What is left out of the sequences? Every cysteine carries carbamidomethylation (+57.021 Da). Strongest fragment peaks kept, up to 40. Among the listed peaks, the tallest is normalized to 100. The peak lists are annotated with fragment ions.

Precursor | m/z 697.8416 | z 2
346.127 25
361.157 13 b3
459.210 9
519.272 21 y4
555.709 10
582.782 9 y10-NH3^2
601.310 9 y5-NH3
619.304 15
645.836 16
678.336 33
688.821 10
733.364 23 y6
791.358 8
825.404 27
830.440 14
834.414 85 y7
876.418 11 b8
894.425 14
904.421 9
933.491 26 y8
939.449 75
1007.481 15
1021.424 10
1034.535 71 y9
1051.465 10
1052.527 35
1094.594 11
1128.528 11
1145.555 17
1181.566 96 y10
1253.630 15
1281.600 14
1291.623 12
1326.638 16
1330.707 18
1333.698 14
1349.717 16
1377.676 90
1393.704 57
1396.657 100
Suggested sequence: NVM(+15.99)TVTDVWTGR
Probability: 99%
Other candidates: -
Modifications: oxidation on M3
Molecular formula: C59H95N17O20S
Precursor mass error: +1.9 ppm
Share of listed intensity explained: 34%
Bond coverage: 6 of 11
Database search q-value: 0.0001

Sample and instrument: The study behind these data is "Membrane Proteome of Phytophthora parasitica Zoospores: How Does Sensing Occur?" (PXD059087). The sample originates from Phytophthora nicotianae. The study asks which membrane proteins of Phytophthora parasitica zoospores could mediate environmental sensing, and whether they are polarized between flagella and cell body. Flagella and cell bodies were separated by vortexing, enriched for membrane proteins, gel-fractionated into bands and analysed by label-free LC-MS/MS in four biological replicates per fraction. Conditions of this sample: material: zoospore flagella membrane fraction; time: zoospore stage; medium: V8 liquid medium, then 2% water agar for 7 days, zoospores released in water; extract: membrane-enriched (Mem-PER), SDS-PAGE gel band in-gel tryptic digest. Enzyme: trypsin. The instrument in this experiment was timsTOF Pro.